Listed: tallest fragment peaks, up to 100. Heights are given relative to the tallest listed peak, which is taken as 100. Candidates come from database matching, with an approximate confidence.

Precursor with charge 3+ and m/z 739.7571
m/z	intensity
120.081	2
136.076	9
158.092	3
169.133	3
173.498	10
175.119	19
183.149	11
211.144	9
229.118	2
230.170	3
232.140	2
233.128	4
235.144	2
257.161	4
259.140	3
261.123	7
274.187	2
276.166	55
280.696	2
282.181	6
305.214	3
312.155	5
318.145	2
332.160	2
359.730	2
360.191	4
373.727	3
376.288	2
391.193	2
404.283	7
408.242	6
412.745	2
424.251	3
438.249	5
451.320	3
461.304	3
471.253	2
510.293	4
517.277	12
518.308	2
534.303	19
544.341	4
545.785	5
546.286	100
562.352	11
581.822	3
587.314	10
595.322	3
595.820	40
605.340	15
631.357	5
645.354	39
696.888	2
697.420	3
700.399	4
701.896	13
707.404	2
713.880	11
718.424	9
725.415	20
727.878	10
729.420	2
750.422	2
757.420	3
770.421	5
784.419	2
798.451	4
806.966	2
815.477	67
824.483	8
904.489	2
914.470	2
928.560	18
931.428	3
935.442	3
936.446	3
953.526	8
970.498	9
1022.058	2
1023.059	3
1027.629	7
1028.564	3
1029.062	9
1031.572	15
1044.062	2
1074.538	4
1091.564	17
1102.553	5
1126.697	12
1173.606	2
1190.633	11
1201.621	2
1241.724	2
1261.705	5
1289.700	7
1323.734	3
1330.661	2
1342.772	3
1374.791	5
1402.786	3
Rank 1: (tmtpro)-VRGEETDVVLPLAPYVR [confident]
Precursor mass error: +0.2 ppm | Explained intensity: 64% | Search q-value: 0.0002 | Neutral mass: 2216.249 Da
Fragment annotation:
136.076,Imm-Y
158.092,y1-NH3
175.119,y1
183.149,int(LP-CO)
211.144,int(LP)
233.128,int(PY-CO)
257.161,y2-NH3
259.140,y4-NH3^2+
261.123,int(PY)
274.187,y2
280.696,b2^2+
282.181,int(PLA)
305.214,tag ion
332.160,int(APY)
360.191,int(PYV)
373.727,b4^2+
376.288,a1
404.283,b1
408.242,y7^2+
438.249,b5^2+
517.277,y4-NH3
534.303,y4
546.286,b7^2+
595.820,b8^2+
605.340,y5
645.354,b9^2+
701.896,b10^2+
718.424,y6
729.420,b4-NH3
750.422,b11^2+
798.451,y7-NH3
806.966,b12^2+
815.477,y7
928.560,y8
1027.629,y9
1074.538,b7-NH3
1091.564,b7
1126.697,y10
1173.606,b8-NH3
1190.633,b8
1241.724,y11
1261.705,a9
1289.700,b9
1342.772,y12
1374.791,a10
1402.786,b10

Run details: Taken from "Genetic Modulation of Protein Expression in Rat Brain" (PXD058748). This sample is of Rattus norvegicus origin. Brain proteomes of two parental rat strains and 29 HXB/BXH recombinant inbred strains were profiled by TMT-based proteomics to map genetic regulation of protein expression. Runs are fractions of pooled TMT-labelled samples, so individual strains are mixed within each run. Sample details: material: whole brain. Proteins were cut into peptides with trypsin. The instrument was Orbitrap Fusion, and the fragmentation method was HCD.